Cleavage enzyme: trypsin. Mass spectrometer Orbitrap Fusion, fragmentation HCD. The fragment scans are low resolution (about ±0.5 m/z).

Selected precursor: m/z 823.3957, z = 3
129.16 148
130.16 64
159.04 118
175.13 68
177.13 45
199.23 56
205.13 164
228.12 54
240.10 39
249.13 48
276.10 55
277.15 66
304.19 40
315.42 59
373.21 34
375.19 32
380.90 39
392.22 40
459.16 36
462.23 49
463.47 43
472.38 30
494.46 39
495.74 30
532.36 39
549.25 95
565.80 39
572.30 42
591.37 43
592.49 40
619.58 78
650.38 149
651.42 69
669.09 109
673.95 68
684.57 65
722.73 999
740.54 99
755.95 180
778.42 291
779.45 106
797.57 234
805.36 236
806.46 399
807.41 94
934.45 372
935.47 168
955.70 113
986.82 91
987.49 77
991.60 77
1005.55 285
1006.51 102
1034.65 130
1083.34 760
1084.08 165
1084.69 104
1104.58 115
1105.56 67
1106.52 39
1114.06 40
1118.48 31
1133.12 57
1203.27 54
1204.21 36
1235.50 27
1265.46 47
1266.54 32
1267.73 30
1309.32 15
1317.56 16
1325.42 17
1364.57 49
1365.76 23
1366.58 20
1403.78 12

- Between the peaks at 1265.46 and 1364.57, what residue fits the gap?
  The spacing comes out at 99.11. That corresponds to valine (V), residue mass 99.07.

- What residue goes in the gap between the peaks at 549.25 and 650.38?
  The residue matching the gap of 101.13 is threonine (T), residue mass 101.05.

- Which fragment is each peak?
  175.13 (y1) | 276.10 (y2) | 462.23 (y4) | 549.25 (y5) | 650.38 (y6) | 778.42 (y7) | 934.45 (y9) | 1005.55 (y10) | 1104.58 (y11) | 277.15 (b2) | 392.22 (b3) | 591.37 (b5) | 1265.46 (b11) | 1364.57 (b12) | 532.36 (y5-NH3) | 987.49 (y10-H2O) | 673.95 (b12-H2O 2+) | 249.13 (a2) | 159.04 (immonium W) | 651.42 (y6 iso1) | 779.45 (y7 iso1) | 1006.51 (y10 iso1) | 1105.56 (y11 iso1) | 1266.54 (b11 iso1) | 1365.76 (b12 iso1)

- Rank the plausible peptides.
  FEDQASEKGSWVVAGVQTSGETR
Confidence: 99%

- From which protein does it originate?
  Armadillo repeat containing, X-linked 4 (Armcx4, E9PWM3), residues 1150 to 1172.

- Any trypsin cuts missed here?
  1 missed: after K8.

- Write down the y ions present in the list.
  y1, y2, y4, y5, y6, y7, y9, y10 and y11.